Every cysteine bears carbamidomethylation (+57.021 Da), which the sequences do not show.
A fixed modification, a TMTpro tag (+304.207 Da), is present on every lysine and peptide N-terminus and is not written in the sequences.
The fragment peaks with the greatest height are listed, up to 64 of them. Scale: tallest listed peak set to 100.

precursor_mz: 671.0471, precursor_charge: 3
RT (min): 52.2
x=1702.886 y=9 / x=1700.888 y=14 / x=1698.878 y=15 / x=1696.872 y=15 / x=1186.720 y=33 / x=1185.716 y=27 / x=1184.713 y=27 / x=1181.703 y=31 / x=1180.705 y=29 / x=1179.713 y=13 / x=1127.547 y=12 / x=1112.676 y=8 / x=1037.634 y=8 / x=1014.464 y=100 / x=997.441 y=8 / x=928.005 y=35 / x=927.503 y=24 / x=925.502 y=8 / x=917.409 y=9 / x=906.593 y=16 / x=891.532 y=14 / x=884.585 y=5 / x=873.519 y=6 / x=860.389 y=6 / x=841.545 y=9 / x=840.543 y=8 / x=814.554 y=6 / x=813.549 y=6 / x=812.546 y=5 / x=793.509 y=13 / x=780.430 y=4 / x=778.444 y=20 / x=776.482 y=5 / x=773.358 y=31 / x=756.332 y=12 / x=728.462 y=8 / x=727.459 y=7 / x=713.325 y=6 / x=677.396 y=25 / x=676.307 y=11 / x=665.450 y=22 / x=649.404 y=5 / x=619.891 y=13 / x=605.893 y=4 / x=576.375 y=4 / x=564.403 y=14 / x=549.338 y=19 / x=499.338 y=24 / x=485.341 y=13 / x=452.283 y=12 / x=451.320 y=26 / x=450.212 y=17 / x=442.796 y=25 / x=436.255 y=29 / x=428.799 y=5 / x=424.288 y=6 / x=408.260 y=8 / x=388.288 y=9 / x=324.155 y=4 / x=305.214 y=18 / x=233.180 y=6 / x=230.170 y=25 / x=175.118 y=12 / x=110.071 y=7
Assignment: FKIPGSPPESMGR [0.99]
Formula: C78[13C]14H149N19[15N]4O24S
Mass error: -1.1 ppm
Backbone bonds with an ion: 9 of 12
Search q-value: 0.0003
Fragment annotation:
175.118 y1
305.214 cleaved tag
324.155 internal PPE
424.288 a1
442.796 b2²⁺
450.212 y4
452.283 b1
499.338 b3²⁺
576.375 b5²⁺
619.891 b6²⁺
676.307 y6
756.332 y7-NH3
773.358 y7
780.430 y12²⁺
860.389 y8
884.585 b2
917.409 y9
997.441 y10-NH3
1014.464 y10
1127.547 y11

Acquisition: The sample was prepared from Homo sapiens. The protein sample was treated with trypsin for digestion. The data were collected using HCD fragmentation.